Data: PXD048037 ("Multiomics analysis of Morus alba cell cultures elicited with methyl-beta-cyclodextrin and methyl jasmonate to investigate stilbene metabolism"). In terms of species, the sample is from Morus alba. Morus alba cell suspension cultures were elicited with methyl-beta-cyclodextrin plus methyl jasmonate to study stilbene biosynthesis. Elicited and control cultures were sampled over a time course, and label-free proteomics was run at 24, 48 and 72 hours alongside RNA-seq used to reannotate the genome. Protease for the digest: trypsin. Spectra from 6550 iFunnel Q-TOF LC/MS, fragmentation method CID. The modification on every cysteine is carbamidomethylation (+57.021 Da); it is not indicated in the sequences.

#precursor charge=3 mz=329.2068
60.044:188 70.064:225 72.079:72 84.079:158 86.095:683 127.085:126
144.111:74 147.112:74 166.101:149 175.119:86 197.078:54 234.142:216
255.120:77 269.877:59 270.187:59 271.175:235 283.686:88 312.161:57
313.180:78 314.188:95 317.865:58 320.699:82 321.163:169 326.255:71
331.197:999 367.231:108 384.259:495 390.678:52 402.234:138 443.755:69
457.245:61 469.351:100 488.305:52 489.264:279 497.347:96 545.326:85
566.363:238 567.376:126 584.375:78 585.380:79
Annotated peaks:
147.112  y1+
234.142  y2+
331.197  y3+
166.101  y3++
402.234  y4+
489.264  y5+
271.175  b2+
384.259  b3+
497.347  b4+
584.375  b5+
127.085  b2-H2O++
367.231  b3-NH3+
566.363  b5-H2O+
283.686  b5-H2O++
144.111  a1+
469.351  a4+
60.044  immonium S
70.064  immonium P
72.079  immonium V
84.079  immonium K-NH3
86.095  immonium L/I
Proposed peptide: K[+43.0058]VIISAPSK
Conf.: 45%
Alternatives: [+43.0058]-KVIISAPSK - 40%
These differ only in where the modification sits.
Measured neutral mass: 984.599 Da